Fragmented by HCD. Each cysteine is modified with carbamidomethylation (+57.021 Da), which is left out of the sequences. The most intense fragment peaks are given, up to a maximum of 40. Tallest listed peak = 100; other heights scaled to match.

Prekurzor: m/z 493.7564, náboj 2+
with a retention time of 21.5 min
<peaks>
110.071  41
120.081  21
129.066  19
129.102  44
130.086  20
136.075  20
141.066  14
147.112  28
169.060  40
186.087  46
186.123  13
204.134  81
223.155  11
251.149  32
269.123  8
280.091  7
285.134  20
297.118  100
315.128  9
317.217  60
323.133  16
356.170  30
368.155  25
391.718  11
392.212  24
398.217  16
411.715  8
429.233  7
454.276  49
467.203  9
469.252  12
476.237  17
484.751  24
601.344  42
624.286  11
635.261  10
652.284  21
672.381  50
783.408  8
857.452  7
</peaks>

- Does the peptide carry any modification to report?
  None.

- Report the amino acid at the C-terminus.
  The residue is lysine (K).

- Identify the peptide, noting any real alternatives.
  EGQAFHLGK - 0.99

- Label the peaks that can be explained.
  y1 +K	147.112
y2 +G	204.134
y3 +L	317.217
y4 +H	454.276
y5 +F	601.344
y6 +A	672.381
y8^2+ +GQ	429.233
b3 +EGQ	315.128
y1-H2O	129.102
y1-NH3	130.086
y2-H2O	186.123
y7-NH3	783.408
y7-NH3^2+	392.212
b2-H2O	169.060
b3-H2O	297.118
b4-H2O	368.155
b6-H2O	652.284
precursor-H2O^2+	484.751
int(GQ)	186.087
int(HL-CO)	223.155
int(HL)	251.149
int(FH)	285.134
int(AFH)	356.170
int(FHL)	398.217
int(AFHL)	469.252
H immonium	110.071
F immonium	120.081

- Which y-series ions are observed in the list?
  y1, y2, y3, y4, y5, y6 and y8.

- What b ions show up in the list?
  b3.